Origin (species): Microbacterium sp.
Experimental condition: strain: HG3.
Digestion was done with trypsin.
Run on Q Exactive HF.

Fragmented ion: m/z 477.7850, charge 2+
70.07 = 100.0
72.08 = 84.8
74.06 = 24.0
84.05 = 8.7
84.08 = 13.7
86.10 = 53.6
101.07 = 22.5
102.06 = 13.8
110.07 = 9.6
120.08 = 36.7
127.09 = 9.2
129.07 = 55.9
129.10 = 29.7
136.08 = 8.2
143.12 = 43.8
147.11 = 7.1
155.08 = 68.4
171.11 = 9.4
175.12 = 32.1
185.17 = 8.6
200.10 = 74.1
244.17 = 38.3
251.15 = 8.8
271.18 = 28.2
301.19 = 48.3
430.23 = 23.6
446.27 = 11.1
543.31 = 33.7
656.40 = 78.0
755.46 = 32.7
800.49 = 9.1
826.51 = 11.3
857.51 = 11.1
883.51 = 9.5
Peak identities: {"147.11": "y1", "244.17": "y2", "301.19": "y3", "430.23": "y4", "543.31": "y5", "656.40": "y6", "755.46": "y7", "826.51": "y8", "129.07": "b2", "200.10": "b3", "129.10": "y1-H2O", "101.07": "a2", "127.09": "int GP-CO", "143.12": "int AV-CO", "155.08": "int GP", "171.11": "int AV", "70.07": "Imm-P", "72.08": "Imm-V", "84.05": "Imm-E-H2O", "84.08": "Imm-K-NH3", "86.10": "Imm-L/I", "102.06": "Imm-E"}
Putative peptide: AGAVLIEGPK, confident, 99%
Mods: none; Molecular formula: C43H75N11O13; Monoisotopic mass: 953.5546 Da; Explained intensity: 81%; Bonds covered: 8 of 9; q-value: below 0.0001; Source protein: DUF4143 domain-containing protein (PWF71_00965, A0AAJ5VBN4); Location: 21-30; Precursor neutral mass: 953.555 Da